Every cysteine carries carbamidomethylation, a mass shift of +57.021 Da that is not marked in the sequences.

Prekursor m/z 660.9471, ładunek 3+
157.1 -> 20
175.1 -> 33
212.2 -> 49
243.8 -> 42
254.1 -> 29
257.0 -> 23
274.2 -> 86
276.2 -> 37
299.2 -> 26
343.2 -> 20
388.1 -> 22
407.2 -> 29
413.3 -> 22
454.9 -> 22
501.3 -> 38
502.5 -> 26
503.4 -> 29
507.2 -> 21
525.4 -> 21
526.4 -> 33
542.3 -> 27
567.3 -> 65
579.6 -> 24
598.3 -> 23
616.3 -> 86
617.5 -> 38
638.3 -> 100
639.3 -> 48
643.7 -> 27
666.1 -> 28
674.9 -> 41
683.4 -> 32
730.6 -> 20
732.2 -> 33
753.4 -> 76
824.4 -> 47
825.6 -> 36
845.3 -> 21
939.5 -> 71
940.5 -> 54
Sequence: LCAGVDPNSQDADACMTR
Posterior probability: 99%
Mods: only the fixed ones; Share of listed intensity explained: 61%; Bonds covered: 11 of 17; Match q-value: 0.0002; Protein match: 3',5'-cyclic-nucleotide phosphodiesterase (KEC54_04695, A0A1P8QJZ2); Residues: 55-72; Taxon: Methylorubrum extorquens; Observed mass: 1979.819 Da
Fragment annotation:
157.1 -> 20 "y1-H2O"
175.1 -> 33 "y1"
212.2 -> 49 "?"
243.8 -> 42 "?"
254.1 -> 29 "?"
257.0 -> 23 "?"
274.2 -> 86 "b2"
276.2 -> 37 "y2"
299.2 -> 26 "?"
343.2 -> 20 "?"
388.1 -> 22 "?"
407.2 -> 29 "y3"
413.3 -> 22 "?"
454.9 -> 22 "?"
501.3 -> 38 "b5"
502.5 -> 26 "?"
503.4 -> 29 "?"
507.2 -> 21 "?"
525.4 -> 21 "y9-H2O²⁺"
526.4 -> 33 "?"
542.3 -> 27 "?"
567.3 -> 65 "y4"
579.6 -> 24 "b11²⁺"
598.3 -> 23 "b6-H2O"
616.3 -> 86 "b6"
617.5 -> 38 "b6 iso1"
638.3 -> 100 "y5"
639.3 -> 48 "y5 iso1"
643.7 -> 27 "?"
666.1 -> 28 "?"
674.9 -> 41 "?"
683.4 -> 32 "y12²⁺"
730.6 -> 20 "?"
732.2 -> 33 "?"
753.4 -> 76 "y6"
824.4 -> 47 "y7"
825.6 -> 36 "?"
845.3 -> 21 "?"
939.5 -> 71 "y8"
940.5 -> 54 "y8 iso1"

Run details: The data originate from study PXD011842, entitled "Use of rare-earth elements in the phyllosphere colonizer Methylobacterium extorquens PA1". Species: Methylorubrum extorquens PA1. Conditions of this sample: strain: PA1; material: bacterial cells; setting: in planta (Arabidopsis thaliana phyllosphere). Enzyme used for proteolysis: trypsin. Instrument used: Orbitrap Fusion. Fragmentation used: HCD. Fragments were measured at unit resolution, so match them within 0.5 m/z.